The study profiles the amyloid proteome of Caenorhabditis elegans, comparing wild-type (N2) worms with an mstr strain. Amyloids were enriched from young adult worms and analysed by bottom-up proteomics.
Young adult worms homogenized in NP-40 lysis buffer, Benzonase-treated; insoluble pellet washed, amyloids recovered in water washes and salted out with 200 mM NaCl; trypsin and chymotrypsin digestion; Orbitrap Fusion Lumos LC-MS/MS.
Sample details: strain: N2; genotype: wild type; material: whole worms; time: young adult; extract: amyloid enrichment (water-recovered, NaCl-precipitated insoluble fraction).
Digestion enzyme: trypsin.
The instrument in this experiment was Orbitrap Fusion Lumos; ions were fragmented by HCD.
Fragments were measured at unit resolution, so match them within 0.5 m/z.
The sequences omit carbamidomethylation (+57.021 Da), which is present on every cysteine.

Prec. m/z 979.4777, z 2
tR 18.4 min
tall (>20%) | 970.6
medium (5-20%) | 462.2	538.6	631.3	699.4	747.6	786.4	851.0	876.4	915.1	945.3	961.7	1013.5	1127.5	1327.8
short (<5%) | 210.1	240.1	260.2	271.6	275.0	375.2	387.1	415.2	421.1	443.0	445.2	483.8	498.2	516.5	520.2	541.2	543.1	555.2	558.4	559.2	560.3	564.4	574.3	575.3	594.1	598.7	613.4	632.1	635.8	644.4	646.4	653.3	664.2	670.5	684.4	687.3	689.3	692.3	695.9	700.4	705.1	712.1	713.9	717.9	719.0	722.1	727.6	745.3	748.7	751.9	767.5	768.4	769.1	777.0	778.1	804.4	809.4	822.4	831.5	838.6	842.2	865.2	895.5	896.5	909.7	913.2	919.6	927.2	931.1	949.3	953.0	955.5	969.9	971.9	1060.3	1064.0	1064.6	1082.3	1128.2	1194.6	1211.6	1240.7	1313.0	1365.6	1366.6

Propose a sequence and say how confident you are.
EKEEDSLNHETAISSLR
Posterior probability: 99%

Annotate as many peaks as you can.
375.2,y3 +SLR
462.2,y4 +S
575.3,y5 +I
646.4,y6 +A
747.6,y7 +T
876.4,y8 +E
1013.5,y9 +H
1127.5,y10 +N
1240.7,y11 +L
1327.8,y12 +S
722.1,y13²⁺ +D
786.4,y14²⁺ +E
851.0,y15²⁺ +E
915.1,y16²⁺ +K
387.1,b3 +EKE
631.3,b5 +ED
945.3,b8 +SLN
1082.3,b9 +H
1211.6,b10 +E
558.4,y5-NH3
240.1,b2-H2O
613.4,b5-H2O
970.6,p-H2O²⁺
748.7,y7 isotope

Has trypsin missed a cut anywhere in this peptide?
After K2; 1 in total.

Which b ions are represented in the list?
b3, b5, b8, b9 and b10.

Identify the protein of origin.
Myosin-3 (myo-3, P12844), residues 1190 to 1206.